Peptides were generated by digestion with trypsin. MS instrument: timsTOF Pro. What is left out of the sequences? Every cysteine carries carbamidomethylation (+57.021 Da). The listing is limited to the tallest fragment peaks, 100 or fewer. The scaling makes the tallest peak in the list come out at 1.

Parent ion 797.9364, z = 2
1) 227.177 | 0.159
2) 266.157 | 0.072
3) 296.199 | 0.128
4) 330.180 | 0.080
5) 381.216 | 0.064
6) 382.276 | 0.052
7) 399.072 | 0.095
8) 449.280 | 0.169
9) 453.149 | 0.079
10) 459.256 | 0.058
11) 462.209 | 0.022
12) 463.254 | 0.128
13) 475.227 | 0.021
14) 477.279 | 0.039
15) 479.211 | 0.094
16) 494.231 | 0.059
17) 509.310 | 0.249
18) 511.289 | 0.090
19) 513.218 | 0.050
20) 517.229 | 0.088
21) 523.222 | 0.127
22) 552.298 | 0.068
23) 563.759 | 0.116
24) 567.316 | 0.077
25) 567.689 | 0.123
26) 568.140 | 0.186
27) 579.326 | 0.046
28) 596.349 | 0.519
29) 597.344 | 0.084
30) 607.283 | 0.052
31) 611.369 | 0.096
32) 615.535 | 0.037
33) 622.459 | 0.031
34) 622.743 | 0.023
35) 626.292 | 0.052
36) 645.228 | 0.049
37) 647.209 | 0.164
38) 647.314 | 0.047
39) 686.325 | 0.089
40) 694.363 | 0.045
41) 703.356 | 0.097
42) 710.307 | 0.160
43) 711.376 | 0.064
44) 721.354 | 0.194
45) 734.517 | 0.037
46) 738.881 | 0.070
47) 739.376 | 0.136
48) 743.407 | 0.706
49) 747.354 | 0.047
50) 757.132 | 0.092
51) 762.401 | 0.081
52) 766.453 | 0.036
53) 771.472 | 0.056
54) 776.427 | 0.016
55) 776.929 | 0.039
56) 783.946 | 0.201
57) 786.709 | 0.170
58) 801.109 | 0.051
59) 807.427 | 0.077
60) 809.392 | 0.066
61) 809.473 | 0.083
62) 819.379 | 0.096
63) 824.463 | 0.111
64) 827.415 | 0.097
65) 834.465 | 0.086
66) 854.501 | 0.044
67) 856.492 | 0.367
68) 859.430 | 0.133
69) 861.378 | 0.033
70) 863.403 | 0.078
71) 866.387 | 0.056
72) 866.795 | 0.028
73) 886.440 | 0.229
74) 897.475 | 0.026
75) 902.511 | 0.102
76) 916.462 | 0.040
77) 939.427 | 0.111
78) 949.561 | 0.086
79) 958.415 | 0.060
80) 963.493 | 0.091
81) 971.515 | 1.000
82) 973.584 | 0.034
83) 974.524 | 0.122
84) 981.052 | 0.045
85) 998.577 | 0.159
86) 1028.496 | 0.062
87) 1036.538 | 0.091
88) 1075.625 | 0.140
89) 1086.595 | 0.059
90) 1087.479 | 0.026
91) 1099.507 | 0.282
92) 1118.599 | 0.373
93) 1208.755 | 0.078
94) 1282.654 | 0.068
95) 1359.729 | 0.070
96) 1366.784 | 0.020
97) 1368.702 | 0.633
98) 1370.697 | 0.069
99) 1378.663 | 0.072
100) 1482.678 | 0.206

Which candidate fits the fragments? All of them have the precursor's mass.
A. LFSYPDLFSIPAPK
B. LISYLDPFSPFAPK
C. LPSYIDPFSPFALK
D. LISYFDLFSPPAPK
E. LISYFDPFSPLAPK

Final answer: D, LISYFDLFSPPAPK. Matches among the b and y ions: 0 for A, 5 for B, 0 for C, 10 for D and 7 for E.

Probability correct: 99%
What each peak is: 227.177 b2, 296.199 b3-H2O, 449.280 a4, 459.256 b4-H2O, 477.279 b4, 509.310 y5, 579.326 y6-NH3, 596.349 y6, 711.376 a6, 721.354 b6-H2O, 739.376 b6, 743.407 y7, 856.492 y8, 971.515 y9, 1118.599 y10, 1368.702 y12